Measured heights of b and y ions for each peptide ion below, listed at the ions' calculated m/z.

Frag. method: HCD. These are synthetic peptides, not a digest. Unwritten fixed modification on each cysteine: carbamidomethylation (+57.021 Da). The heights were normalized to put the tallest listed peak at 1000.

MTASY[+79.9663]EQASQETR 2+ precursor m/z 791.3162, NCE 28
175.119 = 190 "y1"
233.095 = 220 "b2"
276.167 = 320 "y2"
304.133 = 160 "b3"
391.165 = 130 "b4"
405.209 = 300 "y3"
533.268 = 360 "y4"
620.300 = 1000 "y5"
634.194 = 60 "b5"
639.754 = 190 "y10 2+"
675.272 = 430 "y11 2+"
691.337 = 920 "y6"
725.796 = 70 "y12 2+"
763.237 = 140 "b6"
819.396 = 650 "y7"
948.438 = 770 "y8"
962.333 = 60 "b8"
1191.468 = 490 "y9"
1278.500 = 810 "y10"
1349.537 = 450 "y11"

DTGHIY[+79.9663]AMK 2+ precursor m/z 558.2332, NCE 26
147.113 = 480 "y1"
217.082 = 60 "b2"
278.153 = 120 "y2"
349.190 = 60 "y3"
411.162 = 340 "b4"
419.660 = 20 "b7 2+"
421.685 = 540 "y6 2+"
450.196 = 850 "y7 2+"
485.180 = 20 "b8 2+"
500.720 = 1000 "y8 2+"
524.246 = 180 "b5"
592.220 = 420 "y4"
705.304 = 500 "y5"
767.276 = 110 "b6"
838.313 = 370 "b7"
842.363 = 100 "y6"
899.385 = 230 "y7"
969.354 = 380 "b8"

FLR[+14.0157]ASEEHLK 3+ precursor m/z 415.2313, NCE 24
147.113 = 60 "y1"
199.132 = 40 "y3 2+"
216.142 = 20 "b3 2+"
251.660 = 10 "b4 2+"
260.197 = 60 "y2"
261.160 = 30 "b2"
263.653 = 50 "y4 2+"
295.176 = 30 "b5 2+"
328.174 = 10 "y5 2+"
359.698 = 20 "b6 2+"
371.690 = 20 "y6 2+"
397.256 = 70 "y3"
424.219 = 10 "b7 2+"
431.277 = 20 "b3"
492.267 = 420 "y8 2+"
492.749 = 240 "b8 2+"
502.314 = 20 "b4"
526.298 = 90 "y4"
548.809 = 1000 "y9 2+"
589.346 = 30 "b5"
655.341 = 60 "y5"
718.388 = 90 "b6"
742.373 = 30 "y6"
847.431 = 80 "b7"

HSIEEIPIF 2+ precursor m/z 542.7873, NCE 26
166.086 = 360 "y1"
279.170 = 60 "y2"
355.179 = 80 "b6 2+"
376.223 = 430 "y3"
403.706 = 240 "b7 2+"
460.248 = 10 "b8 2+"
467.225 = 20 "b4"
596.267 = 170 "b5"
709.352 = 1000 "b6"
806.404 = 50 "b7"
919.488 = 260 "b8"

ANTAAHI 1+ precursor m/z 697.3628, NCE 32
186.087 = 80 "b2"
269.161 = 1000 "y2"
287.135 = 120 "b3"
340.198 = 250 "y3"
358.172 = 170 "b4"
411.235 = 30 "y4"
429.209 = 110 "b5"
512.283 = 90 "y5"
566.268 = 350 "b6"

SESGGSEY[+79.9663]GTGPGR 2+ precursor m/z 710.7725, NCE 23
175.119 = 20 "y1"
217.082 = 200 "b2"
304.114 = 100 "b3"
329.193 = 110 "y3"
361.135 = 30 "b4"
386.215 = 180 "y4"
418.157 = 50 "b5"
487.262 = 50 "y5"
502.198 = 30 "y9 2+"
505.189 = 30 "b6"
530.708 = 30 "y10 2+"
544.284 = 180 "y6"
559.219 = 90 "y11 2+"
602.735 = 1000 "y12 2+"
634.231 = 40 "b7"
667.256 = 30 "y13 2+"
787.313 = 170 "y7"
877.261 = 50 "b8"
916.356 = 120 "y8"
934.283 = 20 "b9"
1003.388 = 140 "y9"
1035.330 = 50 "b10"
1060.410 = 130 "y10"
1092.352 = 30 "b11"
1117.431 = 170 "y11"
1204.463 = 190 "y12"

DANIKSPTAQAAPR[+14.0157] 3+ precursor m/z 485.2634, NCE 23
187.071 = 210 "b2"
189.135 = 40 "y1"
278.664 = 110 "y5 2+"
286.187 = 180 "y2"
301.114 = 190 "b3"
314.182 = 90 "y6 2+"
357.224 = 430 "y3"
363.693 = 30 "b7 2+"
413.233 = 60 "y8 2+"
414.198 = 110 "b4"
428.262 = 1000 "y4"
449.735 = 60 "b9 2+"
456.749 = 60 "y9 2+"
513.764 = 100 "b10 2+"
520.796 = 300 "y10 2+"
549.283 = 60 "b11 2+"
556.320 = 470 "y5"
577.338 = 160 "y11 2+"
627.357 = 170 "y6"
629.325 = 80 "b6"
634.359 = 450 "y12 2+"
728.405 = 20 "y7"
825.458 = 60 "y8"
827.426 = 190 "b8"
898.463 = 170 "b9"
912.490 = 60 "y9"
1026.521 = 20 "b10"

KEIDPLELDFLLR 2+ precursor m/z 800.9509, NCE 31
175.119 = 50 "y1"
258.145 = 60 "b2"
288.203 = 20 "y2"
371.229 = 130 "b3"
401.287 = 10 "y3"
486.256 = 460 "b4"
548.355 = 160 "y4"
558.327 = 70 "y9 2+"
583.309 = 10 "b5"
663.382 = 50 "y5"
696.393 = 20 "b6"
776.466 = 100 "y6"
825.435 = 30 "b7"
905.509 = 80 "y7"
938.519 = 10 "b8"
1018.593 = 50 "y8"
1053.546 = 50 "b9"
1115.646 = 1000 "y9"
1230.673 = 240 "y10"
1343.757 = 220 "y11"
1426.783 = 10 "b12"
1472.800 = 120 "y12"

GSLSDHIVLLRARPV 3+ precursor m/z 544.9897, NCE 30
118.086 = 87 "y1"
145.061 = 43 "b2"
215.139 = 58 "y2"
258.145 = 14 "b3"
345.177 = 29 "b4"
412.777 = 29 "y7 2+"
462.311 = 43 "y8 2+"
518.853 = 101 "y9 2+"
587.383 = 377 "y10 2+"
644.896 = 304 "y11 2+"
688.412 = 1000 "y12 2+"
710.347 = 14 "b7"
744.954 = 246 "y13 2+"
788.470 = 14 "y14 2+"